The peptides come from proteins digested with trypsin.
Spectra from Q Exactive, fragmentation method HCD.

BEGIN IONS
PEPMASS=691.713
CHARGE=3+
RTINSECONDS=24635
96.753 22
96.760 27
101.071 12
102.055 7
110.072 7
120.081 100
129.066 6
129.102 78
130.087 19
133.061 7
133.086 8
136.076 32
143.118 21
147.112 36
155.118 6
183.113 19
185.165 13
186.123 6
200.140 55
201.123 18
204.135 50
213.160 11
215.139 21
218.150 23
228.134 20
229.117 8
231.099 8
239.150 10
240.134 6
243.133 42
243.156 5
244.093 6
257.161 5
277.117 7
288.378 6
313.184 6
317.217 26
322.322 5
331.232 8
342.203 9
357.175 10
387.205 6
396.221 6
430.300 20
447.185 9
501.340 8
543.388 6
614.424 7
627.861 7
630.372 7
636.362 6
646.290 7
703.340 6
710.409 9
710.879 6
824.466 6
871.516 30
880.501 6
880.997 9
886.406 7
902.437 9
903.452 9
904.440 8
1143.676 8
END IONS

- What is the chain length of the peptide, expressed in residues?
  The peptide is 19 residues long.

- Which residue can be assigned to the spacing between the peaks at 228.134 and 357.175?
  Gap of 129.041 observed, consistent with residue mass 129.043 for glutamate (E).

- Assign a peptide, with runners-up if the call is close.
  NLEATELFNGIEQALILGK (prob. 0.99)

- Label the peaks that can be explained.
  101.071 [imm(Q)] | 102.055 [imm(E)] | 120.081 [imm(F)] | 129.102 [y1-H2O] | 130.087 [y1-NH3] | 147.112 [y1] | 186.123 [y2-H2O] | 200.140 [a2] | 204.135 [y2] | 228.134 [b2] | 313.184 [internal QAL] | 317.217 [y3] | 357.175 [b3] | 430.300 [y4] | 543.388 [y5] | 614.424 [y6] | 871.516 [y8]

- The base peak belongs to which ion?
  Assignment for m/z 120.081: imm(F), i.e. the immonium ion of phenylalanine.

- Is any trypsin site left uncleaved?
  None.